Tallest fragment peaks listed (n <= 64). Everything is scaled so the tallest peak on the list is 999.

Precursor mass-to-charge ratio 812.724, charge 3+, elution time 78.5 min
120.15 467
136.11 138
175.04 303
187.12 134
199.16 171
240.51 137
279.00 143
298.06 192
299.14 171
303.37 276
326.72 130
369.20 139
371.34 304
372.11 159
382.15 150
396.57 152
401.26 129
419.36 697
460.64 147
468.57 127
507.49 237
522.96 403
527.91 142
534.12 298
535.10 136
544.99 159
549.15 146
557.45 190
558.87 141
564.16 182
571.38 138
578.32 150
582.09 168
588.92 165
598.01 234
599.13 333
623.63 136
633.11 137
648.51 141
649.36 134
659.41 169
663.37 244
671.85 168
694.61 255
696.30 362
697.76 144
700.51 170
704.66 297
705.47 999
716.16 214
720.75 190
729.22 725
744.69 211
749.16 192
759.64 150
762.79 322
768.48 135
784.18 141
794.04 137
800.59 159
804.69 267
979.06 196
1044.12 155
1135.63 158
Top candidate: C[Carbamidomethyl]PLLTAQFLEQSEDVGNDPFR
How sure: 99%
Could also be: none in contention
PTMs: carbamidomethylation on C1 | Formula: C106H162N28O36S | Explained intensity: 30% | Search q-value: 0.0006 | Protein's organism: Mus musculus | Neutral mass: 2435.150 Da
Fragment annotation:
175.04	y1 +R
419.36	y3 +PF
648.51	y5 +ND
705.47	y6 +G
804.69	y7 +V
1135.63	y10 +SED
371.34	b3 +C[Carbamidomethyl]PL
522.96	b9^2
759.64	b13^2
401.26	y3-18
557.45	a5
120.15	immonium F

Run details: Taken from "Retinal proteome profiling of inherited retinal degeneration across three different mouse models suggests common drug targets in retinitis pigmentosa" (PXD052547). Species sampled: Mus musculus. Sample conditions: material: retina; genotype: RhoP23H/WT heterozygous; health: retinitis pigmentosa model (autosomal dominant). Digestion protease: trypsin. Acquired on Orbitrap Fusion Lumos with HCD. Fragment tolerance: 0.5 m/z.